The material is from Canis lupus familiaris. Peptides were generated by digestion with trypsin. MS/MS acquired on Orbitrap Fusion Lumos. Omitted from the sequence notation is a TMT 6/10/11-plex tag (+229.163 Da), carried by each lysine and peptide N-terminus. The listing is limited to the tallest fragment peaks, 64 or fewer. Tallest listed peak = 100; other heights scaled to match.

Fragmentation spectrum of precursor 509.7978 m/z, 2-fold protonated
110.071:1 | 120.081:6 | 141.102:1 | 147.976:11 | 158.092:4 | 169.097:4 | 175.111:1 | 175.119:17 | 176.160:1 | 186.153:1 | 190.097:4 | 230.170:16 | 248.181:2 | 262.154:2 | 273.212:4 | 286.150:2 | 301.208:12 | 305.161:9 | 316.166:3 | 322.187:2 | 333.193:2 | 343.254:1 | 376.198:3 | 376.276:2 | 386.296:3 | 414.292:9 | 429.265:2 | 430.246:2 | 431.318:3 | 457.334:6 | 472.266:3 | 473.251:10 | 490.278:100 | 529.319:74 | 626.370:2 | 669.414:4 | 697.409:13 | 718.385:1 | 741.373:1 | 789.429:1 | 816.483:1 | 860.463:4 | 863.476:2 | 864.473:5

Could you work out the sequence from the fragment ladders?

Precursor m/z 509.7978, charge 2+, neutral mass 1017.581 Da.

y series, reading in from the C-terminus, initial value water plus a proton (19.018):
y1 175.119: +156.101 = R
y2 322.187: +147.068 = F
y4 490.278: +168.091 = a gap that could be A + P
y6 718.385: +228.107 = a gap that could be D + L/I, or E + V, or M + P
Going from the last y ion to the whole peptide (MH+): 300.20 = A with the terminal +229.16

b ions, from the N-terminus, starting at a proton (1.007):
b1 301.208: +300.201 = A with the terminal +229.16
b2 414.292: +113.084 = L/I
b3 529.319: +115.027 = D
b4 626.370: +97.051 = P
b5 697.409: +71.039 = A
Delta (MH+ - H2O - last b): 303.17 = a gap that could be F + R

Answer: the peptide is ALDPAFR, with calculated mass 1017.581 Da. Caveat: nothing in these steps tells L from I.

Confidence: 0.99
Peaks accounted for:
175.119,y1
322.187,y2
490.278,y4
718.385,y6
301.208,b1
414.292,b2
529.319,b3
626.370,b4
697.409,b5
158.092,y1-NH3
305.161,y2-NH3
376.198,y3-NH3
472.266,y4-H2O
473.251,y4-NH3
273.212,a1
386.296,a2
669.414,a5
141.102,int. PA-CO
169.097,int. PA
316.166,int. PAF
120.081,immonium F
230.170,intact tag